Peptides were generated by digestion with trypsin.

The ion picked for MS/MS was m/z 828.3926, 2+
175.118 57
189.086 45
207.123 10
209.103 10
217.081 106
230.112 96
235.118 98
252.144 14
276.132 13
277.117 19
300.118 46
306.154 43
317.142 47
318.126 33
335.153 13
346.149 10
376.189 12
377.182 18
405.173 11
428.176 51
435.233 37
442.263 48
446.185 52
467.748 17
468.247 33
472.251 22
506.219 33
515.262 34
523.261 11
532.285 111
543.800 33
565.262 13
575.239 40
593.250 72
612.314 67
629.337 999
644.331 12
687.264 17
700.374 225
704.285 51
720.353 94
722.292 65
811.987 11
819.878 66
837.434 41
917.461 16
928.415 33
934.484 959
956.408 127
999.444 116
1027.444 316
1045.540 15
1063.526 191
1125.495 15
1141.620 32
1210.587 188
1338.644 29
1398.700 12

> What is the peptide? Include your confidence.
SETQFEPHAPPPYR, 99%

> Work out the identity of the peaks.
175.118 y1, 435.233 y3, 532.285 y4, 629.337 y5, 700.374 y6, 837.434 y7, 934.484 y8, 467.748 y8^2, 1063.526 y9, 1210.587 y10, 1338.644 y11, 720.353 y12^2, 217.081 b2, 318.126 b3, 446.185 b4, 593.250 b5, 722.292 b6, 956.408 b8, 1027.444 b9, 515.262 y4-17, 612.314 y5-17, 917.461 y8-17, 523.261 y9-18^2, 300.118 b3-18, 428.176 b4-18, 575.239 b5-18, 704.285 b6-18, 189.086 a2, 565.262 a5, 928.415 a8, 999.444 a9, 819.878 p-17^2, 207.123 int. PH-28, 209.103 int. HA, 230.112 int. TQ, 235.118 int. PH, 276.132 int. QF, 277.117 int. FE, 306.154 int. PHA, 377.182 int. TQF, 405.173 int. QFE, 506.219 int. ETQF

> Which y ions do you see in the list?
y1, y3, y4, y5, y6, y7, y8, y9, y10, y11 and y12.